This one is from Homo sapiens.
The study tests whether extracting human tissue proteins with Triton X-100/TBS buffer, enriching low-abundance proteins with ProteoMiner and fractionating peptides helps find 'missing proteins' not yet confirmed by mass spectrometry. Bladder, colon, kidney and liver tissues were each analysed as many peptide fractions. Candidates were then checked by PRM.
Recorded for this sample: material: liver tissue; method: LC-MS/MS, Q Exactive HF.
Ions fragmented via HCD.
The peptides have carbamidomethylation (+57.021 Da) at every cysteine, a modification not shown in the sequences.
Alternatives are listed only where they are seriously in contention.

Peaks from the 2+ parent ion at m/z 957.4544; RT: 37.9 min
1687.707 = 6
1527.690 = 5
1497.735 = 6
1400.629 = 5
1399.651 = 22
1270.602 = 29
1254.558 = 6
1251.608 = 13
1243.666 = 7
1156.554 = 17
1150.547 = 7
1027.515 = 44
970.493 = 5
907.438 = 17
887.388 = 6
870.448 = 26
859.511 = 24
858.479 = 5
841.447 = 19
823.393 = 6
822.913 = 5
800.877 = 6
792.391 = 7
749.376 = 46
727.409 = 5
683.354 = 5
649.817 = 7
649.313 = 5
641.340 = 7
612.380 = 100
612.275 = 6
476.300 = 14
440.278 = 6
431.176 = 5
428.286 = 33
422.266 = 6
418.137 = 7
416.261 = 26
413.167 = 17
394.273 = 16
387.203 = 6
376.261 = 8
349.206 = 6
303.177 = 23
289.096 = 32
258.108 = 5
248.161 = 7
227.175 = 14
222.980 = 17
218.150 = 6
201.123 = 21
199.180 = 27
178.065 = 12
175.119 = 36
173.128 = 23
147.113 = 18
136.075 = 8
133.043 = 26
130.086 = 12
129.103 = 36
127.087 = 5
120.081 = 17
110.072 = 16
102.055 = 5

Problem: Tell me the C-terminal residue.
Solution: The residue is arginine (R).

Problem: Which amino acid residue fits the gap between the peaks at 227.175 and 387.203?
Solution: The spacing of 160.028 matches cysteine (C) with carbamidomethylation, whose residue mass is 160.031.

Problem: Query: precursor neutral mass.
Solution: The m/z less the proton mass (1.00728), all multiplied by 2, is 1912.894 Da.

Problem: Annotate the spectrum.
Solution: {"175.119": "y1", "303.177": "y2", "416.261": "y3", "612.380": "y5", "727.409": "y6", "841.447": "y7", "970.493": "y8", "1027.515": "y9", "1156.554": "y10", "1270.602": "y11", "1399.651": "y12", "1527.690": "y13", "227.175": "b2", "387.203": "b3", "887.388": "b7", "199.180": "a2", "418.137": "CQE internal", "102.055": "imm. E", "133.043": "imm. C(cam)"}

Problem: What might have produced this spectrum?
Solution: LICQENEGENDPVLQR
Match confidence: 99%
Not ruled out: -

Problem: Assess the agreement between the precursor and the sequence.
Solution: Compared with the calculated m/z (957.4547), the error amounts to -0.3 ppm.